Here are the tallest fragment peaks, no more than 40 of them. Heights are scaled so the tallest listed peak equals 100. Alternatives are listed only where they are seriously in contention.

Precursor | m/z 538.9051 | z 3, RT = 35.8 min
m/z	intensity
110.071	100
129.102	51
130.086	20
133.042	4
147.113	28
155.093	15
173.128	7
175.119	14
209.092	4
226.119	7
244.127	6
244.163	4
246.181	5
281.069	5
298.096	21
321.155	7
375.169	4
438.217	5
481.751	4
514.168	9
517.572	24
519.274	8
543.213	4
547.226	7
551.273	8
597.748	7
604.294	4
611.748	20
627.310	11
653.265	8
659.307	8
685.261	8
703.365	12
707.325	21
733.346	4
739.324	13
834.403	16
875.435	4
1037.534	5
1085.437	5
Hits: {"HC(cam)SEPDRPNEM(ox)VK": "near certain, 99%"}
PTMs: carbamidomethylation on C2 and oxidation on M11
Formula: C64H103N21O24S2
Calculated monoisotopic mass: 1613.6926 Da
Mass error: +0.5 ppm
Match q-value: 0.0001
Observed mass: 1613.693 Da
Order not fixed by the main ion series: S3-E4, P5-N9
Ions assigned: 110.071: immonium H, 129.102: y1-18, 147.113: y1, 517.572: precursor-64^3, 298.096: b2, 707.325: y12-64^2, 611.748: b10^2, 130.086: y1-17, 739.324: y12^2, 627.310: y11-64^2, 514.168: b4, 659.307: y11^2, 519.274: y9-64^2, 551.273: y9^2, 685.261: b11^2, 547.226: b9^2, 1037.534: y9-64, 246.181: y2, 133.042: immonium C(cam)

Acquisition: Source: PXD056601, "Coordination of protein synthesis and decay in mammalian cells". Source organism: Mus musculus. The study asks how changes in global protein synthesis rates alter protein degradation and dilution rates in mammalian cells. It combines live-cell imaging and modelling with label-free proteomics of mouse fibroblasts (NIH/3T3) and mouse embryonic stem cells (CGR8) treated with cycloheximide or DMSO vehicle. The protein sample was treated with trypsin for digestion. Which instrument and fragmentation? Orbitrap Exploris 480 and HCD.